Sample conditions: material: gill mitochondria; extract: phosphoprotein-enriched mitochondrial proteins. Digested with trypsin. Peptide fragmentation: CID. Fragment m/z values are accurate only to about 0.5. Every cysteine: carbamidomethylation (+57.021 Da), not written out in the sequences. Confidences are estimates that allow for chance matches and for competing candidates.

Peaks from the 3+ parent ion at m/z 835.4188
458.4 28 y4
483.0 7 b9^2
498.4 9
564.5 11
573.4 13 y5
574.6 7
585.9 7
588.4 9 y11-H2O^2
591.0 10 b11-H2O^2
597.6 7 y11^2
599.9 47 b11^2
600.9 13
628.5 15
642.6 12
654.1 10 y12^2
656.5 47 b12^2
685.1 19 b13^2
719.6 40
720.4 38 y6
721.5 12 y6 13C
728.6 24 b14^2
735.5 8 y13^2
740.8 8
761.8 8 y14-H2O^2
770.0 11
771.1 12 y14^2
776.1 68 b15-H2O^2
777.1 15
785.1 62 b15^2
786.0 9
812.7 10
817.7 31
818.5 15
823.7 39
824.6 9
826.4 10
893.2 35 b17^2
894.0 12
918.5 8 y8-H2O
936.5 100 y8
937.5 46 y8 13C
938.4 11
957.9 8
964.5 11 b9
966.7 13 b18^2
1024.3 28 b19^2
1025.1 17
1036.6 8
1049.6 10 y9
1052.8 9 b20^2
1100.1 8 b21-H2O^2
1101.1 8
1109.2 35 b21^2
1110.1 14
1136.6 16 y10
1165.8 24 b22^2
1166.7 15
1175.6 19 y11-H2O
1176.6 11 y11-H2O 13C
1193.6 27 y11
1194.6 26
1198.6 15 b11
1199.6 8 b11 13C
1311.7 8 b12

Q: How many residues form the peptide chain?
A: Residues: 23.

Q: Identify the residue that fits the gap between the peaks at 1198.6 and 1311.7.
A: That is a gap of 113.1, so it matches leucine or isoleucine (L/I) (residue mass 113.1).

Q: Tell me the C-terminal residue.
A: The residue is arginine (R).

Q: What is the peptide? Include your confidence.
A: APQTSHQDVAYIGSLTDFDGLLR
How sure: high, 99%